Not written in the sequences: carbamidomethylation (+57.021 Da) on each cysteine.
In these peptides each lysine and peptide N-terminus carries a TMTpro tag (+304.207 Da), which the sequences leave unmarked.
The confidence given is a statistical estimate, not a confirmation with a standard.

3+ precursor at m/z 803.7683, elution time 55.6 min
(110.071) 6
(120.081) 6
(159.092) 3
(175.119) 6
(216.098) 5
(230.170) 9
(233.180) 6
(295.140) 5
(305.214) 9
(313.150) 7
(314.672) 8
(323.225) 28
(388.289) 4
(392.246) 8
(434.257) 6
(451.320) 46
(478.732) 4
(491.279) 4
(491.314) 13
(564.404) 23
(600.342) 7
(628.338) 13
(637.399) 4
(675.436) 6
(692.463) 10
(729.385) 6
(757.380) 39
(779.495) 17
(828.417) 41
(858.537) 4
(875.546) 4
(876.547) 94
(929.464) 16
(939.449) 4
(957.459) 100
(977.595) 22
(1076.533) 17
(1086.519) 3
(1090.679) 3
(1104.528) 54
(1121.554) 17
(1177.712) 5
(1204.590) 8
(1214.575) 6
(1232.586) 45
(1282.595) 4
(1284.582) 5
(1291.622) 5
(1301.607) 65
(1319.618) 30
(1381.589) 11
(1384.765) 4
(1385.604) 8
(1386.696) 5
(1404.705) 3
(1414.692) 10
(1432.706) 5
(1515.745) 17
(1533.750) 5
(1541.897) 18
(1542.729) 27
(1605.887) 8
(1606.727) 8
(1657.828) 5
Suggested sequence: EGHEAEFQSLTPSQIK, 99%
Modified residues: only the fixed ones
Calculated mass: 2408.2833 Da
Intensity explained: 79%
Bond coverage: 15 of 15
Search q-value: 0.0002
Protein: Similar to human chromosome 1 open reading frame 198 (C19h1orf198, D3ZY47)
Protein positions: 201-216
Taxon: Rattus norvegicus
Precursor neutral mass: 2408.283 Da
Residues the ladder does not order: none
Fragment annotation: 110.071 is immonium H | 120.081 is immonium F | 216.098 is internal QS | 295.140 is internal PSQ-H2O | 305.214 is whole tag | 313.150 is internal PSQ | 314.672 is b3^2 | 434.257 is b1 | 451.320 is y1 | 491.279 is b2 | 564.404 is y2 | 600.342 is a3 | 628.338 is b3 | 675.436 is y3-NH3 | 692.463 is y3 | 729.385 is a4 | 757.380 is b4 | 779.495 is y4 | 828.417 is b5 | 858.537 is y5-H2O | 876.547 is y5 | 929.464 is a6 | 939.449 is b6-H2O | 957.459 is b6 | 977.595 is y6 | 1076.533 is a7 | 1086.519 is b7-H2O | 1090.679 is y7 | 1104.528 is b7 | 1177.712 is y8 | 1204.590 is a8 | 1214.575 is b8-H2O | 1232.586 is b8 | 1291.622 is a9 | 1301.607 is b9-H2O | 1319.618 is b9 | 1404.705 is a10 | 1414.692 is b10-H2O | 1432.706 is b10 | 1515.745 is b11-H2O | 1533.750 is b11

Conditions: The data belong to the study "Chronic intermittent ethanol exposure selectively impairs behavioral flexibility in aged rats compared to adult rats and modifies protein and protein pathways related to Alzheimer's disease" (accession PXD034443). Organism: Rattus norvegicus. Experimental condition: material: hippocampus; time: aged (70 weeks old at start); tmt mix: ethanol gavage and water gavage rats; fraction: 20. The digesting enzyme was trypsin. Measurements were performed with Q Exactive HF as the instrument.